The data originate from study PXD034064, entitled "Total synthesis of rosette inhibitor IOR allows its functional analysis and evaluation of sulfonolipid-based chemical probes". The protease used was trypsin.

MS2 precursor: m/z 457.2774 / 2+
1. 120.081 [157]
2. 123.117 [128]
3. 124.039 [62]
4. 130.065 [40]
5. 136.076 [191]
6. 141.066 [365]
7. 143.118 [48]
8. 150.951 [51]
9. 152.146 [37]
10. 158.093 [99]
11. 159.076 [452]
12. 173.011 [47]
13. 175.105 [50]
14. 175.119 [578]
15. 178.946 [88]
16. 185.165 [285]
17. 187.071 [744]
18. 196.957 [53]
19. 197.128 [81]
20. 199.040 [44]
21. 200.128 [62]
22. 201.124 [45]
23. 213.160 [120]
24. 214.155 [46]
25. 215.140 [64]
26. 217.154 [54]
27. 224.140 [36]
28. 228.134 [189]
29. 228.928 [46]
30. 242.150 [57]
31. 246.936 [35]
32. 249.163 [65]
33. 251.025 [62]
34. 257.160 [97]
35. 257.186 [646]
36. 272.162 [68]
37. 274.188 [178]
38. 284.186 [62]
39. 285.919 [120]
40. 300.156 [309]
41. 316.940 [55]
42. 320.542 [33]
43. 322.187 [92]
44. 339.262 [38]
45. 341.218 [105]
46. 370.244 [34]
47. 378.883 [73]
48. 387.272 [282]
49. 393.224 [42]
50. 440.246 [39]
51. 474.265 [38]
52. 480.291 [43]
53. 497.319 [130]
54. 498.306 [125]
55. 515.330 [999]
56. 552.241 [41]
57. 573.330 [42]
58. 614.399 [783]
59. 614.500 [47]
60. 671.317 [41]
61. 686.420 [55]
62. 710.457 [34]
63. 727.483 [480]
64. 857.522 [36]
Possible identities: {"GELVQIVR": 0.99}
Modified residues: none
Elemental formula: C40H72N12O12
Mass error: +1.1 ppm
Explained intensity: 64%
Backbone bonds with an ion: 6 of 7
Protein match: Guanylate cyclase (PTSG_05045, F2U9D1)
Measured neutral mass: 912.540 Da
Residues the ladder does not order: G1-E2
Fragment matches: y1-NH3 (158.093), a2 (159.076), y1 (175.119), int. LV-CO (185.165), b2 (187.071), int. LV (213.160), int. QI-CO (214.155), int. VQ (228.134), int. QI (242.150), y2-NH3 (257.160), a3 (272.162), y2 (274.188), b3 (300.156), int. LVQ (341.218), y3-NH3 (370.244), y3 (387.272), y4-H2O (497.319), y4-NH3 (498.306), y4 (515.330), y5 (614.399), y6-NH3 (710.457), y6 (727.483)